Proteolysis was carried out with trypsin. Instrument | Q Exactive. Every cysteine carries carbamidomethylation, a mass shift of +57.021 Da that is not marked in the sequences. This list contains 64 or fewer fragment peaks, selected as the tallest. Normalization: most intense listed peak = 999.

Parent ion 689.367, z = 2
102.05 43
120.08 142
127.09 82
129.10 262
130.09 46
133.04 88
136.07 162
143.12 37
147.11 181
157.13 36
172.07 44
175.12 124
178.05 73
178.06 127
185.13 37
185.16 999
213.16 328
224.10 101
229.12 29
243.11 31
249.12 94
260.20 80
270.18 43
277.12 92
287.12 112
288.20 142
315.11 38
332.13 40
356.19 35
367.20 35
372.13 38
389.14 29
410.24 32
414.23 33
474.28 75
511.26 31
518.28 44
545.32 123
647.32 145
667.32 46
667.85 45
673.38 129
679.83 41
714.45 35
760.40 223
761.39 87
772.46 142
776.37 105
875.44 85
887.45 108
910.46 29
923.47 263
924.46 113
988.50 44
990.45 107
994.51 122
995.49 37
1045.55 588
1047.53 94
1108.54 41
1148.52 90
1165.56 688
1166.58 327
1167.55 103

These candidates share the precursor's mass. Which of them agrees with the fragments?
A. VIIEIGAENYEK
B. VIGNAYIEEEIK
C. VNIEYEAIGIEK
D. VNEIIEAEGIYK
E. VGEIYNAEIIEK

Answer: B

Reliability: 99%
Explained peaks:
- 147.11: y1
- 260.20: y2
- 518.28: y4
- 647.32: y5
- 760.40: y6
- 923.47: y7
- 994.51: y8
- 1108.54: y9
- 1165.56: y10
- 213.16: b2
- 270.18: b3
- 129.10: y1-H2O
- 130.09: y1-NH3
- 367.20: b4-NH3
- 185.16: a2
- 172.07: internal-GN
- 243.11: internal-GNA
- 356.19: internal-IGNA
- 102.05: Imm-E
- 136.07: Imm-Y